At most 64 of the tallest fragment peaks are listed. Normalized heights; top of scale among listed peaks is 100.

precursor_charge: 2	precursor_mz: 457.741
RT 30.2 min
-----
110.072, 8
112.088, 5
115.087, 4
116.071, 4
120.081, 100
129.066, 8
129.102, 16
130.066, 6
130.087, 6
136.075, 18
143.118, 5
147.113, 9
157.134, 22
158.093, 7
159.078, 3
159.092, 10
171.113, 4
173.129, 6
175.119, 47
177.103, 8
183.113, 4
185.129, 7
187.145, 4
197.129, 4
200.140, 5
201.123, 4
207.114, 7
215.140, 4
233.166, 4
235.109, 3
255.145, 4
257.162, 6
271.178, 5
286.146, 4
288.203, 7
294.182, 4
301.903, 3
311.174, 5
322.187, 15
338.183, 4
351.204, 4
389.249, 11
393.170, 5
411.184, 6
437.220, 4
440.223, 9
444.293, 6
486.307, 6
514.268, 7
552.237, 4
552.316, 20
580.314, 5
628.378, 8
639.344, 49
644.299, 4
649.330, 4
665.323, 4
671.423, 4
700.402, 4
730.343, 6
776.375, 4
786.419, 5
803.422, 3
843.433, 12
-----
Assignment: AGFSYTLR
Confidence: confident
Mods: none
Elemental formula: C42H63N11O12
Monoisotopic mass: 913.4658 Da
Share of listed intensity explained: 54%
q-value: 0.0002
Labelled peaks:
-----
110.072, 8 [?]
112.088, 5 [immonium R-NH3]
115.087, 4 [?]
116.071, 4 [?]
120.081, 100 [immonium F]
129.066, 8 [b2]
129.102, 16 [?]
130.066, 6 [?]
130.087, 6 [?]
136.075, 18 [immonium Y]
143.118, 5 [?]
147.113, 9 [?]
157.134, 22 [?]
158.093, 7 [y1-NH3]
159.078, 3 [?]
159.092, 10 [?]
171.113, 4 [?]
173.129, 6 [?]
175.119, 47 [y1]
177.103, 8 [?]
183.113, 4 [?]
185.129, 7 [?]
187.145, 4 [internal TL-CO]
197.129, 4 [internal TL-H2O]
200.140, 5 [?]
201.123, 4 [?]
207.114, 7 [internal FS-CO]
215.140, 4 [internal TL]
233.166, 4 [?]
235.109, 3 [internal FS]
255.145, 4 [?]
257.162, 6 [?]
271.178, 5 [y2-NH3]
286.146, 4 [?]
288.203, 7 [y2]
294.182, 4 [?]
301.903, 3 [?]
311.174, 5 [y5-H2O(2+)]
322.187, 15 [?]
338.183, 4 [?]
351.204, 4 [?]
389.249, 11 [y3]
393.170, 5 [?]
411.184, 6 [?]
437.220, 4 [?]
440.223, 9 [?]
444.293, 6 [?]
486.307, 6 [?]
514.268, 7 [?]
552.237, 4 [?]
552.316, 20 [y4]
580.314, 5 [?]
628.378, 8 [?]
639.344, 49 [y5]
644.299, 4 [?]
649.330, 4 [?]
665.323, 4 [?]
671.423, 4 [?]
700.402, 4 [?]
730.343, 6 [?]
776.375, 4 [?]
786.419, 5 [y6]
803.422, 3 [?]
843.433, 12 [y7]
-----

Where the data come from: Peptides were generated by digestion with trypsin. Setup: Q Exactive, HCD.